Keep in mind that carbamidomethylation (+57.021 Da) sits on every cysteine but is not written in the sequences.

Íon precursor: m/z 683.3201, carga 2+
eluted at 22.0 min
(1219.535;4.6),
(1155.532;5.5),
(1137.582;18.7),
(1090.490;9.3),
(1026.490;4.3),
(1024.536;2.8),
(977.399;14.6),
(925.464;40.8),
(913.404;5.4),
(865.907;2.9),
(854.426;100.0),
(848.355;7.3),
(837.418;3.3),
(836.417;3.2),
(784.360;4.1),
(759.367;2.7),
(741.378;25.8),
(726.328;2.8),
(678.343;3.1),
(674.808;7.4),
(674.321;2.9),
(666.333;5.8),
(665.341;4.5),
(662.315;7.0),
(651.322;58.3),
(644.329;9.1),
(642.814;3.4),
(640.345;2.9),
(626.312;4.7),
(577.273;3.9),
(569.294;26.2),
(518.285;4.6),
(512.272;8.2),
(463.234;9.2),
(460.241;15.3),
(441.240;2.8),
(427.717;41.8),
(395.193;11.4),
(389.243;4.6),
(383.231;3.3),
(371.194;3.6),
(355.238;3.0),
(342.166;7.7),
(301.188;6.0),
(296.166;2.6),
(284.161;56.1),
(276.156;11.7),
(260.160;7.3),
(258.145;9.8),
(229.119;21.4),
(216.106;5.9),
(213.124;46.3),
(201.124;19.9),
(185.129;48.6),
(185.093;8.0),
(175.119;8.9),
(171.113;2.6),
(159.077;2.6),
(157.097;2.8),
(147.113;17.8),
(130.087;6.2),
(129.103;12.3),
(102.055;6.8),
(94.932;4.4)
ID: RAGEM(+15.99)TADEIEK, 90%
PTMs: oxidation on M5 | Calculated monoisotopic mass: 1364.6242 Da | Mass error: +1.1 ppm | Share of listed intensity explained: 24% | Source protein: 40S ribosomal protein S18 (Esi_0174_0006, D8LGL2) | Organism: Ectocarpus siliculosus | Observed mass: 1364.626 Da | Order not shown by the fragments: R1-D8
Annotated peaks:
147.11,y1
276.16,y2
389.24,y3
518.29,y4
848.36,b8
977.40,b9
1090.49,b10
1219.54,b11
129.10,y1-H2O
130.09,y1-NH3
258.15,y2-H2O
784.36,b8-CH4SO
913.40,b9-CH4SO
1026.49,b10-CH4SO
1155.53,b11-CH4SO
651.32,precursor-CH4SO++
674.32,precursor-H2O++
674.81,precursor-NH3++
102.06,imm(E)

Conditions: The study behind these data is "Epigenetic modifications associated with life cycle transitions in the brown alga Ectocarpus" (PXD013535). Sample source (organism): Ectocarpus siliculosus. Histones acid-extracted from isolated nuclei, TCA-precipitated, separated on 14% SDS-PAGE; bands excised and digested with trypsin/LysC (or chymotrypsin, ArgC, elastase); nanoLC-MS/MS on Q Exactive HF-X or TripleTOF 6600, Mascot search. Sample details: strain: Ec32; material: histones from isolated nuclei; extract: acid-extracted histones, SDS-PAGE gel band, protease digest. Proteins were cut into peptides with trypsin. These are HCD spectra acquired on Q Exactive HF-X.